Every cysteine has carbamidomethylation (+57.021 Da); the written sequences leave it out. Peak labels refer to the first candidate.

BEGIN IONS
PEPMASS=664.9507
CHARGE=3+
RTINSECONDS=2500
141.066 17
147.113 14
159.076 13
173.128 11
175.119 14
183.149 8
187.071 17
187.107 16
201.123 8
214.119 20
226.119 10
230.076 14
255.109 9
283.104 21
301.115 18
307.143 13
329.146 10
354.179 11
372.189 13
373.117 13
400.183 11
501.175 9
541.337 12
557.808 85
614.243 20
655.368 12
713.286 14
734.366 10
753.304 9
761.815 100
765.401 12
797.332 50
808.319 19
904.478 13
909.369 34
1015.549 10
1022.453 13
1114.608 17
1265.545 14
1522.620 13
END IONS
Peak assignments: 761.815: y(12)²⁺, 797.332: y(13)²⁺, 909.369: y(7), 283.104: b(4)-H2O, 214.119: internal-GGV, 614.243: y(4), 808.319: y(6), 301.115: b(4), 187.071: b(2), 1265.545: y(10), 230.076: internal-DGG, 147.113: y(1), 713.286: y(11)²⁺, 372.189: a(5), 373.117: internal-PCD, 1022.453: y(8), 307.143: y(2), 1522.620: y(12), 159.076: a(2), 400.183: b(5), 329.146: internal-DGGV, 753.304: y(12)-NH3²⁺, 501.175: internal-PCDQ
Suggested sequence: ADGGVAPCDQLTGHCFCK, probability 99%
Modifications: only the fixed ones
Calculated monoisotopic mass: 1991.8288 Da
Explained intensity: 63%
Source protein: Laminin subunit gamma-1 (A0A7M7G9M7)
Position in protein: 892-909

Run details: Source organism: Nasonia vitripennis. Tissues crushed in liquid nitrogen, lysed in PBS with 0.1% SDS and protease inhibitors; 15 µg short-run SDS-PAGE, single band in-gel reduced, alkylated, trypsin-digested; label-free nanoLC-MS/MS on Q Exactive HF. Peptides were generated by digestion with trypsin. Instrument used: Q Exactive HF.